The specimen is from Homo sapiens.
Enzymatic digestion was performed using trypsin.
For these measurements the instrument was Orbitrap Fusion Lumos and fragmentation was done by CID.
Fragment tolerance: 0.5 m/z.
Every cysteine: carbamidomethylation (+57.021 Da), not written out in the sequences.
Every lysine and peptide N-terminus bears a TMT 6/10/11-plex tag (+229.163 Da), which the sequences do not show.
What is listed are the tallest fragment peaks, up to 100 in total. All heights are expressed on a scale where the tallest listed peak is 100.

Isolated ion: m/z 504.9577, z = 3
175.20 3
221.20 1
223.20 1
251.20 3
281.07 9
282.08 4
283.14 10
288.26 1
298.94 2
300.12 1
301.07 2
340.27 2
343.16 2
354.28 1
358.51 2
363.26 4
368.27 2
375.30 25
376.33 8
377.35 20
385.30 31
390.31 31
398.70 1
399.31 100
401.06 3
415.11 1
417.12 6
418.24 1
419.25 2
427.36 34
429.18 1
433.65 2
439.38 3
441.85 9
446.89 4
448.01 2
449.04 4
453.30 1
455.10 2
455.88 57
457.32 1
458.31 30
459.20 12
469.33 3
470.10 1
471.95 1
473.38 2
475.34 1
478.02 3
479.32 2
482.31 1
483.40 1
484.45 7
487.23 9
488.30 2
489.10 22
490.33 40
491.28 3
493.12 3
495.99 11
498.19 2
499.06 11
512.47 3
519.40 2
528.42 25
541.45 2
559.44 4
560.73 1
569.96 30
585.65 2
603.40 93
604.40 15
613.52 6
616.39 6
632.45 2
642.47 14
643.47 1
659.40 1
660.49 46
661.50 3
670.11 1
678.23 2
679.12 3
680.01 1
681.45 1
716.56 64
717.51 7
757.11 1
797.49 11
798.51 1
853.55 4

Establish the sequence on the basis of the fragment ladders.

Precursor m/z 504.9577, charge 3+, neutral mass 1511.851 Da.

y series read C-terminus first; origin at water plus a proton (19.018):
y1 175.20: +156.18 = R
y3 375.30: +200.10 = tentatively A + E, or L/I + S, or T + V, order unknown
y4 490.33: +115.03 = D
y5 603.40: +113.07 = L/I
y6 716.56: +113.16 = L/I
y7 853.55: +136.99 = H
Step from the last y ion to MH+: 659.31 = an unresolved gap

From the N-terminus, the b series, with one proton (1.007) as its origin:
b2 458.31: +457.30 = tentatively D + L/I, or E + V, or M + P, or N + N, after taking off the terminal +229.16, order unknown
b3 559.44: +101.13 = T
b4 660.49: +101.05 = T
b5 797.49: +137.00 = H

The steps fix [gap 457.30]TTHLLD[gap 200.10]R, where a mass stands for residues that they leave open. I and L are not distinguished.

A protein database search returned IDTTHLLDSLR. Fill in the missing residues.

Gap 457.30 -> (+229.16)-ID (457.274)
Gap 200.10 -> SL (200.116)
Its calculated mass is 1511.851 Da, and the precursor gives 1511.851.

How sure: 0.99
Identified fragments:
y(1)+ 175.20
y(3)+ 375.30
y(3)+ M+1 376.33
b(5)++ 399.31
y(7)++ 427.36
b(6)++ 455.88
b(2)+ 458.31
b(2)+ M+1 459.20
y(8)++ 478.02
y(4)+ 490.33
y(4)+ M+1 491.28
precursor-H2O+++ 499.06
b(7)++ 512.47
y(9)-H2O++ 519.40
y(9)++ 528.42
b(3)+ 559.44
b(8)++ 569.96
y(5)+ 603.40
y(5)+ M+1 604.40
b(9)++ 613.52
b(4)-H2O+ 642.47
b(4)-H2O+ M+1 643.47
b(4)+ 660.49
b(4)+ M+1 661.50
y(6)+ 716.56
y(6)+ M+1 717.51
b(5)+ 797.49
b(5)+ M+1 798.51
y(7)+ 853.55